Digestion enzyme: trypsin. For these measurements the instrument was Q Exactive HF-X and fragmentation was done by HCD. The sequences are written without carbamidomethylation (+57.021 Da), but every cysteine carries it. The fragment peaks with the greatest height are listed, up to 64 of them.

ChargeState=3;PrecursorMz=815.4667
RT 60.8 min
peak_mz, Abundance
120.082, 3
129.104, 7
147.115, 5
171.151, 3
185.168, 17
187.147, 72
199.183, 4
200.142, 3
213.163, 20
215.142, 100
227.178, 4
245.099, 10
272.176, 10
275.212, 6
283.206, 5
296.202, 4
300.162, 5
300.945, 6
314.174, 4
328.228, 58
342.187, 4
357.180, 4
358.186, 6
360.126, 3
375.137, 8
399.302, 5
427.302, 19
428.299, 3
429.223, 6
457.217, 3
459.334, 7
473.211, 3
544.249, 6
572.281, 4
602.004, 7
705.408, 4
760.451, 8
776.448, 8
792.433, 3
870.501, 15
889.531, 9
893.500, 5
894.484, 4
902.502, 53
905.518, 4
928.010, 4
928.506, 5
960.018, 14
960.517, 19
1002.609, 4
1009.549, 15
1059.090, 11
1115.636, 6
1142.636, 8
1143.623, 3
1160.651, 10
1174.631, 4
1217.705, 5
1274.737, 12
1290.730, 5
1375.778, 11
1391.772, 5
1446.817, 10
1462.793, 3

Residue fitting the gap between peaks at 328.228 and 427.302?
They sit 99.074 apart, and that matches valine (V) (residue mass 99.068).

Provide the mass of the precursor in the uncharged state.
The m/z less the proton mass (1.00728), all multiplied by 3, is 2443.378 Da.

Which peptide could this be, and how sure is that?
TLIVVDPM[+15.9949]LATGGSAILAMDALKK
How sure: secure, 99%

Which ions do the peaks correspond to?
y1-H2O (129.104) | y1 (147.115) | int. IV-CO (185.168) | a2 (187.147) | int. LI-CO (199.183) | int. IV (213.163) | b2 (215.142) | int. LI (227.178) | int. PM[+15.9949] (245.099) | y2 (275.212) | int. DAL (300.162) | int. VVD (314.174) | b3 (328.228) | int. PM[+15.9949]L (358.186) | int. DPM[+15.9949] (360.126) | a4 (399.302) | b4 (427.302) | int. PM[+15.9949]LA (429.223) | y4 (459.334) | int. DPM[+15.9949]L (473.211) | y6 (705.408) | y7 (776.448) | y18-CH4SO^2 (870.501) | y8 (889.531) | y18-H2O^2 (893.500) | y18^2 (902.502) | y19-CH4SO^2 (928.010) | y19-CH4SO^2 iso1 (928.506) | y19^2 (960.018) | y19^2 iso1 (960.517) | y9 (1002.609) | y20^2 (1009.549) | y21^2 (1059.090) | y22^2 (1115.636) | y12 (1217.705) | y13 (1274.737) | y14 (1375.778) | y15 (1446.817)

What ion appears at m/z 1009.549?
Ion: y20^2. m/z: 1009.549. Corresponds to the last 20 residues (VDPMLATGGSAILAMDALKK), charge 2+.

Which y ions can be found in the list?
y1, y2, y4, y6, y7, y8, y9, y12, y13, y14, y15, y18, y19, y20, y21 and y22.